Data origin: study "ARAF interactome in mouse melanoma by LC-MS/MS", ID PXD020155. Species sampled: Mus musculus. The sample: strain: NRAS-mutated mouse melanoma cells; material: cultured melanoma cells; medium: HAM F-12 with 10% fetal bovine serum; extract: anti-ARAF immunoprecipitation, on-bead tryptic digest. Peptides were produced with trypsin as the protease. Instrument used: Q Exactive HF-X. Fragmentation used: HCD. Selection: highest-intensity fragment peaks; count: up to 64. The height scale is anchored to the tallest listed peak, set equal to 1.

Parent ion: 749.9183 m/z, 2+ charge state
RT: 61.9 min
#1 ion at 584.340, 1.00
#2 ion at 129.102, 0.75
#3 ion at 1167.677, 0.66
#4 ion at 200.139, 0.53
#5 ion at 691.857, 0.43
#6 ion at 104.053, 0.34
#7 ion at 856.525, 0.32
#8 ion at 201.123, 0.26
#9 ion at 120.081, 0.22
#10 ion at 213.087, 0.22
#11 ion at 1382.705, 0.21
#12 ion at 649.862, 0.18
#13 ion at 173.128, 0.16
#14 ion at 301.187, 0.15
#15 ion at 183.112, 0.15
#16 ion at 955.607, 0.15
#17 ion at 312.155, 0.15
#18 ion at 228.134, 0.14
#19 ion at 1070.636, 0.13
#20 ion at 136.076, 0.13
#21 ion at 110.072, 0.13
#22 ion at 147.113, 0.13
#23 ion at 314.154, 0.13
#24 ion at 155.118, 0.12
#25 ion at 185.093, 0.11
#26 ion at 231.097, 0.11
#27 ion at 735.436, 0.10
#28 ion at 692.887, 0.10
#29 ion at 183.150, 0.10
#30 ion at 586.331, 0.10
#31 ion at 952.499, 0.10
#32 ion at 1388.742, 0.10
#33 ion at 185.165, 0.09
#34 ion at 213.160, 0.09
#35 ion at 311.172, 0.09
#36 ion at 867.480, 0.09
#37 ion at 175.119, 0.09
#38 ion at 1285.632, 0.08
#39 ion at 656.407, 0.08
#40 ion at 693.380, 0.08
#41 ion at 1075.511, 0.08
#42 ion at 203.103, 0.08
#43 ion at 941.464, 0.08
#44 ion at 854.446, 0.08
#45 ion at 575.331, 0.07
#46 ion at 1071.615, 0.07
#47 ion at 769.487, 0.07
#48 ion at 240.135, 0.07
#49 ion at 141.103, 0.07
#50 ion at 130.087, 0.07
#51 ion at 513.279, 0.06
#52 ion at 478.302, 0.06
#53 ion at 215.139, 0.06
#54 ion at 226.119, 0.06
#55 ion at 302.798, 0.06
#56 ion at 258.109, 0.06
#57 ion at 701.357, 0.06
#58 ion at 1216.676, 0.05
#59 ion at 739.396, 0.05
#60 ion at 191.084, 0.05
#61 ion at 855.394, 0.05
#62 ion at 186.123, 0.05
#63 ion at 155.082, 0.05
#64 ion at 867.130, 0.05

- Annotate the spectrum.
  104.053 → Imm-M
129.102 → y1-H2O
130.087 → y1-NH3
147.113 → y1
155.082 → int(GP)
173.128 → a2
183.112 → b2-H2O
185.093 → int(PD-CO)
186.123 → int(KG)
201.123 → b2
213.087 → int(PD)
301.187 → y3
312.155 → int(PDV)
314.154 → b3-H2O
478.302 → y9^2
575.331 → y11-H2O^2
584.340 → y11^2
649.862 → y12^2
656.407 → y6
693.380 → y13^2
769.487 → y7
856.525 → y8
955.607 → y9
1070.636 → y10
1167.677 → y11

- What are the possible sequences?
  ISMPDVSLNLKGPK
Probability correct: 99%
Apparently also in the isolation window: NITAPSRPPPGLTGQKPPLSTWDNSPLR (4+, m/z 750.15): y1 175.119, b2 228.134, y5 586.331, y6 701.357, y9 1075.511, y12 1382.705